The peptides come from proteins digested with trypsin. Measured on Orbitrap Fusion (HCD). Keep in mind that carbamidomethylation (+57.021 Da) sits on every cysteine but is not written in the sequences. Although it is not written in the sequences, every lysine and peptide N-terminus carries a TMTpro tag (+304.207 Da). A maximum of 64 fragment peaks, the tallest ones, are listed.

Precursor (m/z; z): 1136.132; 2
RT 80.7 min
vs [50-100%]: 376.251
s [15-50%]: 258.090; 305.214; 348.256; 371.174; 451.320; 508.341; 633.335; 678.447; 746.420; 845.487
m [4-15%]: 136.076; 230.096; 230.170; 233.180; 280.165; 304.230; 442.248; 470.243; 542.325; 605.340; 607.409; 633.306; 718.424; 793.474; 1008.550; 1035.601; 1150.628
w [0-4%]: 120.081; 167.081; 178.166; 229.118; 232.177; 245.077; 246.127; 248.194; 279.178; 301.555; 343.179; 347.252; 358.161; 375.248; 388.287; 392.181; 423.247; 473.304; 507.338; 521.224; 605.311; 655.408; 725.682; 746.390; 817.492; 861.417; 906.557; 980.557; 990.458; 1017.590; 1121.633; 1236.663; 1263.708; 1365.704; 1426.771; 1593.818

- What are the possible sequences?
  APCIVYIDEIDAVGK [99%]

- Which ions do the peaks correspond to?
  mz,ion
136.076,imm(Y)
229.118,internal-ID
230.096,internal-PC-CO
245.077,internal-DE
258.090,internal-PC
305.214,tag ion
348.256,a1
358.161,internal-IDE
371.174,internal-PCI
376.251,b1
392.181,internal-YID
451.320,y1
470.243,internal-PCIV
473.304,b2
508.341,y2
521.224,internal-YIDE
605.340,a3
607.409,y3
633.306,internal-PCIVY
633.335,b3
678.447,y4
718.424,a4
746.390,internal-PCIVYI
746.420,b4
793.474,y5
817.492,a5
845.487,b5
906.557,y6
980.557,a6
1008.550,b6
1017.590,y7-H2O
1035.601,y7
1121.633,b7
1150.628,y8
1236.663,b8
1263.708,y9
1365.704,b9
1426.771,y10
1593.818,b11

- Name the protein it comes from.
  Mitochondrial inner membrane m-AAA protease component paraplegin (Spg7, Q7TT47), residues 401 to 415.

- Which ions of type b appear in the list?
  b1, b2, b3, b4, b5, b6, b7, b8, b9 and b11.

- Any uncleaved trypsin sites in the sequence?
  There are none.